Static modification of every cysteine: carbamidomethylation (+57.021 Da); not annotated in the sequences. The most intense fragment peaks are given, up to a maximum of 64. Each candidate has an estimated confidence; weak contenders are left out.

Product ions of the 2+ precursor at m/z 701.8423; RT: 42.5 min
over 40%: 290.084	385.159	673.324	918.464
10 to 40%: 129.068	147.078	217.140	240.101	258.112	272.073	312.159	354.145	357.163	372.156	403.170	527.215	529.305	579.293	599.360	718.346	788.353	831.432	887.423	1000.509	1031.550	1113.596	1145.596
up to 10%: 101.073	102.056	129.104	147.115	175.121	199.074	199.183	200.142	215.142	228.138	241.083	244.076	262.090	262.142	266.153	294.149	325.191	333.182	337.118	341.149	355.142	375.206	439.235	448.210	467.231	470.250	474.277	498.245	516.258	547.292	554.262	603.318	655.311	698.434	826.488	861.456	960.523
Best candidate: ECLIVDPGADADK, very high, 99%
Formula: C58H95N15O23S
Monoisotopic mass: 1401.6446 Da
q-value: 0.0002
Protein: MBL fold metallo-hydrolase (RAK27_09310, A0AAW9JZ04)
Residues: 24-36
Annotation:
101.073	int. GA-CO
102.056	a1
129.068	int. GA
129.104	y1-H2O
147.115	y1
262.090	a2
262.142	y2
272.073	b2-H2O
290.084	b2
312.159	int. VDP
333.182	y3
341.149	int. DPGA
385.159	b3-H2O
403.170	b3
448.210	y4
498.245	b4-H2O
516.258	b4
527.215	int. PGADAD
655.311	y7-H2O
673.324	y7
788.353	y8
887.423	y9
1000.509	y10
1113.596	y11
Further peaks fit a co-eluting peptide: EQNLSLDEVAER (2+), giving y1 175.121, b2 258.112, b3 372.156, y3 375.206, y4 474.277, y5 603.318, y6 718.346, y7 831.432, y8 918.464, y9 1031.550, y10 1145.596

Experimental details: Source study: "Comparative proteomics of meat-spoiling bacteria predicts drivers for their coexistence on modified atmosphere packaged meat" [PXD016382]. Recorded for this sample: material: bacterial cells; medium: meat simulation medium; time: exponential growth phase. Cleavage enzyme: trypsin. MS2 spectra: HCD, acquired on Q Exactive HF-X.